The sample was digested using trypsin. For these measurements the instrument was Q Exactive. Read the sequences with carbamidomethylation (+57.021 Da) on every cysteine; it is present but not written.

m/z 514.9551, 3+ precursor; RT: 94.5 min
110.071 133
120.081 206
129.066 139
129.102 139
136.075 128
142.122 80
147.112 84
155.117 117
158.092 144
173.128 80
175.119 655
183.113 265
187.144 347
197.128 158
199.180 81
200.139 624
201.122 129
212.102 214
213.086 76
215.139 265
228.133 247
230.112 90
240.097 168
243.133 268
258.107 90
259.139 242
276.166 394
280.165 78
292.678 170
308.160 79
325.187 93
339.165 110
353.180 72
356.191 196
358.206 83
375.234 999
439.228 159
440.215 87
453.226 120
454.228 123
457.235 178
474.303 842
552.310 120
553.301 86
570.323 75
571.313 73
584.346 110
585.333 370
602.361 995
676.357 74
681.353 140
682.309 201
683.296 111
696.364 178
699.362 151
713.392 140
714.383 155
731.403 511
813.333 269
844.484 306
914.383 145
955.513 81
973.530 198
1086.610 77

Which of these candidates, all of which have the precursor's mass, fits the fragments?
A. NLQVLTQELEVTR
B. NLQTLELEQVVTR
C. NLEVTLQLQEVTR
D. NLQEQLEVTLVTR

The answer is B. The counts of b and y ions that match are 5 for A, 14 for B, 4 for C and 5 for D.

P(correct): 99%
Peak identities: y3 (375.234), y5 (602.361), y4 (474.303), y1 (175.119), a2 (200.139), y6 (731.403), y2 (276.166), y5-NH3 (585.333), int(TL-CO) (187.144), y7 (844.484), int(LE) (243.133), int(VT-H2O) (183.113), int(TL) (215.139), b2 (228.133), y2-NH3 (259.139), int(QT-H2O) (212.102), y8 (973.530), b3 (356.191), b4 (457.235), y5-H2O 2+ (292.678), int(EQ-H2O) (240.097), b4-H2O (439.228), int(TL-H2O) (197.128), y6-NH3 (714.383), b6 (699.362), y1-NH3 (158.092), b6-H2O (681.353), y6-H2O (713.392), int(VT) (201.122), b5-H2O (552.310), y5-H2O (584.346), b3-NH3 (339.165), int(EQ) (258.107), int(QT) (230.112), b4-NH3 (440.215), b5-NH3 (553.301), y3-NH3 (358.206), y8-H2O (955.513), int(VT-CO) (173.128), y9 (1086.610), b5 (570.323)